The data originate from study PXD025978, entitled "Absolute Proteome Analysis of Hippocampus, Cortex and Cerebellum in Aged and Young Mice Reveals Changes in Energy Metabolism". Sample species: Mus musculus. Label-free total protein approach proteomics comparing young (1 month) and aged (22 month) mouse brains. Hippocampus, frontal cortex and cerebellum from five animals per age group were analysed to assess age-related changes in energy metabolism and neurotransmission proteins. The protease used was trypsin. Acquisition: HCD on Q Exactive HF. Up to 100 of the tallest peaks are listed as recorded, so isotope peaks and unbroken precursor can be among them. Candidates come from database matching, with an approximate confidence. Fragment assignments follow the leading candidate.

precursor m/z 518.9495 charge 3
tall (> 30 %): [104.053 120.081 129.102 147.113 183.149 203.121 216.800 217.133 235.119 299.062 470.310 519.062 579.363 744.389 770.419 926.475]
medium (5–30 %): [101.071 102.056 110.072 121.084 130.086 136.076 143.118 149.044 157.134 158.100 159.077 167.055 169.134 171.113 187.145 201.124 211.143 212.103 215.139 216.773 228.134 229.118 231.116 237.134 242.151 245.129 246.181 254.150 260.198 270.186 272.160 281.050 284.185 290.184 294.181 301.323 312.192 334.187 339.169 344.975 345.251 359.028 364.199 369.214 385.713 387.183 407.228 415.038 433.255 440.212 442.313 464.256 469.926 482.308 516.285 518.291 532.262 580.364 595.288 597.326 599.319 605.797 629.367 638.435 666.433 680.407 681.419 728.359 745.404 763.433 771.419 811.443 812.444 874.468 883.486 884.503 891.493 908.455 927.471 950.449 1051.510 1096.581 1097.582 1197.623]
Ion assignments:
147.113  y1
246.181  y2
345.251  y3
482.308  y4
579.363  y5
290.184  y5++
680.407  y6
811.443  y7
926.475  y8
1096.581  y10
1197.623  y11
599.319  y11++
469.926  y13+++
245.129  b2
516.285  b5
629.367  b6
744.389  b7
605.797  b11++
129.102  y1-H2O
130.086  y1-NH3
908.455  y8-H2O
217.133  a2
254.150  int(LTG-H2O)
272.160  int(LTG)
294.181  int(PLT-H2O)
312.192  int(PLT)
334.187  int(PHV)
369.214  int(PLTG)
433.255  int(PHVV)
597.326  int(PLTGLD)
104.053  Imm-M
110.072  Imm-H
120.081  Imm-F
121.084  Imm-F 13C
580.364  y5 13C
812.444  y7 13C
927.471  y8 13C
1097.582  y10 13C
Likeliest peptide: FPLTGLDMTPHVVK, probability 99%
Mods: none
Share of listed intensity explained: 45%
Bonds covered: 13 of 13
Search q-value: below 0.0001
Observed mass: 1553.827 Da